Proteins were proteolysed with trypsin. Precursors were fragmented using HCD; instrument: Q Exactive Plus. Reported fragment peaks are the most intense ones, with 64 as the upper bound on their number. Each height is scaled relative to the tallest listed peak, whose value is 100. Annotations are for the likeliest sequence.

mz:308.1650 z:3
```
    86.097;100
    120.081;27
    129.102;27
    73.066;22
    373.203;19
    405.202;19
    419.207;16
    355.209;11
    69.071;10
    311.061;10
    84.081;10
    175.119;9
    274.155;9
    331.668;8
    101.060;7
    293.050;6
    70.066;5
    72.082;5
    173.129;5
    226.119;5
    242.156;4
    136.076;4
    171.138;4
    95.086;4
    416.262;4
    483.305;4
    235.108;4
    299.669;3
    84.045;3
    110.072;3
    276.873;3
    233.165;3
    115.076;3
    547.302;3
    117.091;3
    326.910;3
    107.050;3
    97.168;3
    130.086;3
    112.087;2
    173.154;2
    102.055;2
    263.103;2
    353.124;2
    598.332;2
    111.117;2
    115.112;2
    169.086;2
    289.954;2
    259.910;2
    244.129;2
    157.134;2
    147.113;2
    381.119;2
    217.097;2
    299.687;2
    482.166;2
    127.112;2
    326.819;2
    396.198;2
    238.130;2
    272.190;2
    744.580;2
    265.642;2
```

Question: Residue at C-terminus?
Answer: That is arginine (R).

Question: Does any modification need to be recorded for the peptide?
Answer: Yes, modified as follows: oxidation on M6.

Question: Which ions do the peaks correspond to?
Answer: 86.097 = imm(L/I), 120.081 = imm(F), 373.203 = y6-CH4SO 2+, 405.202 = y6 2+, 419.207 = y3, 355.209 = y3-CH4SO, 84.081 = imm(K-NH3), 175.119 = y1, 274.155 = y4 2+, 331.668 = y5 2+, 70.066 = imm(P), 242.156 = y4-CH4SO 2+, 483.305 = y4-CH4SO, 235.108 = int FD-CO, 299.669 = y5-CH4SO 2+, 233.165 = a2, 547.302 = y4, 112.087 = imm(R-NH3), 263.103 = int FD, 598.332 = y5-CH4SO, 244.129 = b4-NH3 2+, 396.198 = y6-H2O 2+, 265.642 = y4-NH3 2+

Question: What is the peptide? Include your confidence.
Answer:
- IFDKPM(ox)R: confident